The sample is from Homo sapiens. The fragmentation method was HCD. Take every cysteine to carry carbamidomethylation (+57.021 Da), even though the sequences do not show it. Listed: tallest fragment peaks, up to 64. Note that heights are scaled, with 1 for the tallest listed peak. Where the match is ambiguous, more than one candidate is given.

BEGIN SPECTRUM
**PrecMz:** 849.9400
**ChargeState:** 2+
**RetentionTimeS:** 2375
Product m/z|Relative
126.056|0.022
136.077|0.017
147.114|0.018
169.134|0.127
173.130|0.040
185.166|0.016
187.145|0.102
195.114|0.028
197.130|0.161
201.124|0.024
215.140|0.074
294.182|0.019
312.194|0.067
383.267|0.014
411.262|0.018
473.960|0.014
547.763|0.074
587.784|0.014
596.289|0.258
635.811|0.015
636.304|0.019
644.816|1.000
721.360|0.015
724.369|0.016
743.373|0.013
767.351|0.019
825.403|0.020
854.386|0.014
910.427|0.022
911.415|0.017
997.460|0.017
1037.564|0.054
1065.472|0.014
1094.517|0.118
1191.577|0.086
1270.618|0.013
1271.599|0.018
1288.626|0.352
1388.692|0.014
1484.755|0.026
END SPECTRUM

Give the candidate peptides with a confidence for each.
TIPVPPPSGEGVSNGYK
Posterior probability: 0.99
Competing matches: none

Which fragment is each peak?
644.816: y13++ | 1288.626: y13 | 596.289: y12++ | 197.130: b2-H2O | 1094.517: y11 | 187.145: a2 | 1191.577: y12 | 215.140: b2 | 547.763: y11++ | 312.194: b3 | 195.114: int PP | 1484.755: y15 | 910.427: y9 | 636.304: y13-NH3++ | 294.182: b3-H2O | 411.262: b4 | 147.114: y1 | 1271.599: y13-NH3 | 136.077: immonium Y | 997.460: y10 | 724.369: y7 | 635.811: y13-H2O++ | 383.267: a4 | 1270.618: y13-H2O

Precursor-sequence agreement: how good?
Theoretical m/z 849.9385; mass error +1.8 ppm.

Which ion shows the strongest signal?
m/z 644.816, ion y13++, the last 13 residues (PPPSGEGVSNGYK), charge 2+.

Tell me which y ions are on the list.
y1, y7, y9, y10, y11, y12, y13 and y15.